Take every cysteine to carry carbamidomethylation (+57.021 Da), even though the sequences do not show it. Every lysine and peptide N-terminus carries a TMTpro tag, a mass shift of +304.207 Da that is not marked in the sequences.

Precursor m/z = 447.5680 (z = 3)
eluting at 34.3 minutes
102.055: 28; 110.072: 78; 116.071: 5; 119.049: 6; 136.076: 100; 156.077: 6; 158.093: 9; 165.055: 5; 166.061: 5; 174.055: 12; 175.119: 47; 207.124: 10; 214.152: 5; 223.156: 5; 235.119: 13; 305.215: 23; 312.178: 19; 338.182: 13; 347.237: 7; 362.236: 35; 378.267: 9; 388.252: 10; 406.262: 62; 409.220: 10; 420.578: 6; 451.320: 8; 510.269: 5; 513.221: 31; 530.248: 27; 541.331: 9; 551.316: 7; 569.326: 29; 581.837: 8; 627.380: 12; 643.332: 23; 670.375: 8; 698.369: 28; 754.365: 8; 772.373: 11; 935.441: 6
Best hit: TYEIW[Dioxidation]HR [90%]
Elemental formula: C55[13C]7H90N14[15N]2O17 | Monoisotopic mass: 1339.6845 Da | Mass error: -1.8 ppm | Share of listed intensity explained: 75% | Protein's organism: Homo sapiens | Precursor neutral mass: 1339.682 Da | Order not fixed by the main ion series: none
Matched peaks: 175.119 (y1 +R), 312.178 (y2 +H), 530.248 (y3 +W[Dioxidation]), 643.332 (y4 +I), 772.373 (y5 +E), 935.441 (y6 +Y), 406.262 (b1 +T), 569.326 (b2 +Y), 698.369 (b3 +E), 158.093 (y1-NH3), 513.221 (y3-NH3), 754.365 (y5-H2O), 551.316 (b2-H2O), 378.267 (a1), 541.331 (a2), 670.375 (a3), 102.055 (E immonium), 110.072 (H immonium), 136.076 (Y immonium), 305.215 (whole tag)

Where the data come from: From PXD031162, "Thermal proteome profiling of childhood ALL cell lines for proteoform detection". In terms of species, the sample is from Homo sapiens. Sample details: material: cells; health: childhood B cell precursor acute lymphoblastic leukemia; extract: soluble protein after heat treatment; fraction: 55. The digestion used trypsin. Instrument = Q Exactive HF; fragmentation = HCD.